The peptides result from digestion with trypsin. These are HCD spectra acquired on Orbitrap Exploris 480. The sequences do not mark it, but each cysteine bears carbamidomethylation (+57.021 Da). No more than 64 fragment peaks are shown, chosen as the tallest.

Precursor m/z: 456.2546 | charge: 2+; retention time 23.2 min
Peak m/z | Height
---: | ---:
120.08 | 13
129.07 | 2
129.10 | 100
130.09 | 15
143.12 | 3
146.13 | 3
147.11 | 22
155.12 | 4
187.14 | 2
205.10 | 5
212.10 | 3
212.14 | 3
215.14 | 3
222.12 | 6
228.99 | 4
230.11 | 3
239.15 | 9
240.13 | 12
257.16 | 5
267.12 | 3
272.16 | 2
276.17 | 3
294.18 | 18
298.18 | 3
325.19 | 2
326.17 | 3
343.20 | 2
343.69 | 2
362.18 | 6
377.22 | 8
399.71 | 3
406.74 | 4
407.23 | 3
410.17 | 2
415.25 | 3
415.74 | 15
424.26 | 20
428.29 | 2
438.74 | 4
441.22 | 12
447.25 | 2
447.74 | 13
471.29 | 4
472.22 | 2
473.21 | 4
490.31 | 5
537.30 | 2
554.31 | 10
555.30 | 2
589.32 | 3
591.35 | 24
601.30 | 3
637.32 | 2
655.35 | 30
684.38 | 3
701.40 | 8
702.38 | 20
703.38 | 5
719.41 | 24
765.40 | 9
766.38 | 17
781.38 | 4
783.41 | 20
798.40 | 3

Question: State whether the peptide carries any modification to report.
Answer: Modified: yes (oxidation on M5).

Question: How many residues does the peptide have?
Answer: It contains 7 residues.

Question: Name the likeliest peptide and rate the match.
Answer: KQTLM(ox)FK (0.99)

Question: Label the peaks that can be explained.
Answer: 120.08 = imm(F) | 129.10 = y1-H2O+ | 130.09 = y1-NH3+ | 147.11 = y1+ | 239.15 = b2-H2O+ | 240.13 = b2-NH3+ | 257.16 = b2+ | 276.17 = y2-H2O+ | 294.18 = y2+ | 362.18 = TLM(ox) internal | 377.22 = y3-CH4SO+ | 424.26 = prec-CH4SO++ | 441.22 = y3+ | 447.25 = prec-H2O++ | 447.74 = prec-NH3++ | 471.29 = b4+ | 591.35 = y5-CH4SO+ | 601.30 = b5-NH3+ | 655.35 = y5+ | 701.40 = b6-CH4SO+ | 719.41 = y6-CH4SO+ | 765.40 = b6+ | 766.38 = y6-NH3+ | 783.41 = y6+

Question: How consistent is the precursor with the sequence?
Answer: The theoretical value, m/z 456.2546, yields a relative error of 0.0 ppm.

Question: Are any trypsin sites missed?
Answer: missed=1; after K1.

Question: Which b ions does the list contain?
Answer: b2, b4 and b6.